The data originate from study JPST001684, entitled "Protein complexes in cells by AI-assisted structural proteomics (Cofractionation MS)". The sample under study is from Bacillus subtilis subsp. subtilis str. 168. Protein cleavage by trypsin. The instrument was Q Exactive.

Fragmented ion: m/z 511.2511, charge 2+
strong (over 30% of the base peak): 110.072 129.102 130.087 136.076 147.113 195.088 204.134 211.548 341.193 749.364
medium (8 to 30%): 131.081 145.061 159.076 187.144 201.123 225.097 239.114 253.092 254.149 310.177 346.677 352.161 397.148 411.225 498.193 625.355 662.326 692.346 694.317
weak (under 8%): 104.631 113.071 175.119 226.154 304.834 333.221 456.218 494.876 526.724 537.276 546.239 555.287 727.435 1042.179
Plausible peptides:
  SGDHTLTYK [almost certain]
Elemental formula: C44H68N12O16 | Calculated monoisotopic mass: 1020.4876 Da | Bond coverage: 6 of 8 | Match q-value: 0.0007 | Protein match: Putative acyl--CoA ligase YdaB (ydaB, P96575) | Location: 23-31 | Species: Bacillus subtilis | Residues whose order the peaks leave open: S1-G2, D3-H4
Identified fragments:
ion	m/z
immonium H	110.072
y1-H2O	129.102
y1-NH3	130.087
immonium Y	136.076
b2	145.061
y1	147.113
int. DH-CO	225.097
int. HT	239.114
int. DH	253.092
y2	310.177
b4	397.148
y3	411.225
b5	498.193
y5	625.355
b7-H2O	694.317